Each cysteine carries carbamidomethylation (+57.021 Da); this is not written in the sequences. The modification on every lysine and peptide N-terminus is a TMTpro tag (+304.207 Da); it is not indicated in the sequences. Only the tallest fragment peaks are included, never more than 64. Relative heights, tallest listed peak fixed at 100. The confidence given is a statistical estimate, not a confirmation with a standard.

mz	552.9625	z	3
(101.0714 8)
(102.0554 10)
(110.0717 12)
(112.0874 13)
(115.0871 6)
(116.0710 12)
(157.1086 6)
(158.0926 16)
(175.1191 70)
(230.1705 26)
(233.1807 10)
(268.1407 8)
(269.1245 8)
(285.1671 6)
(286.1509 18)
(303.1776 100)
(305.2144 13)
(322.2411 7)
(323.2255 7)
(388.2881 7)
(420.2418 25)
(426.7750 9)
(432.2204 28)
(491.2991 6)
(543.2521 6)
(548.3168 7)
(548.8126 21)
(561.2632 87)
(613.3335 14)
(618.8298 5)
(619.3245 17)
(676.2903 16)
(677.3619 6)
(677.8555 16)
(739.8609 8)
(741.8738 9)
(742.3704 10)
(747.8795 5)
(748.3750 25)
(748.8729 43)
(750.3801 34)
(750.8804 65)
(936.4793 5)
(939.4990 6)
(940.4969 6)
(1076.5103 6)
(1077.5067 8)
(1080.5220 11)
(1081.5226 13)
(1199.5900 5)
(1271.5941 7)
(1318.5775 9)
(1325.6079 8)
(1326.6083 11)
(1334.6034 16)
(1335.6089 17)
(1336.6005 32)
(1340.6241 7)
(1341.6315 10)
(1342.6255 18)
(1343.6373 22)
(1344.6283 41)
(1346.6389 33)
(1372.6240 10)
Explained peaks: 101.0714: immonium Q, 102.0554: immonium E, 112.0874: immonium R-NH3, 157.1086: y1-H2O, 158.0926: y1-NH3, 175.1191: y1, 285.1671: y2-H2O, 286.1509: y2-NH3, 303.1776: y2, 305.2144: intact tag, 420.2418: b1, 426.7750: b2++, 432.2204: y3, 491.2991: b3++, 543.2521: y4-H2O, 548.8126: b4++, 561.2632: y4, 613.3335: b5++, 619.3245: y7++, 676.2903: y5, 677.8555: b6++, 741.8738: b7++, 742.3704: b7++ iso1
Peptide: DKQ(+0.98)DEEQR - 99%
Modified residues: deamidation on Q3
Calculated monoisotopic mass: 1655.8612 Da
Explained intensity: 46%
Organism: Homo sapiens
Stretches of unproven order: none

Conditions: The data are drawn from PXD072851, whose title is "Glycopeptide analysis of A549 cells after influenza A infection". Sample details: organism: Homo sapiens; influenza A virus; strain: A549; material: cells; fraction: F13. The digesting enzyme was trypsin. Peptides were fragmented with HCD.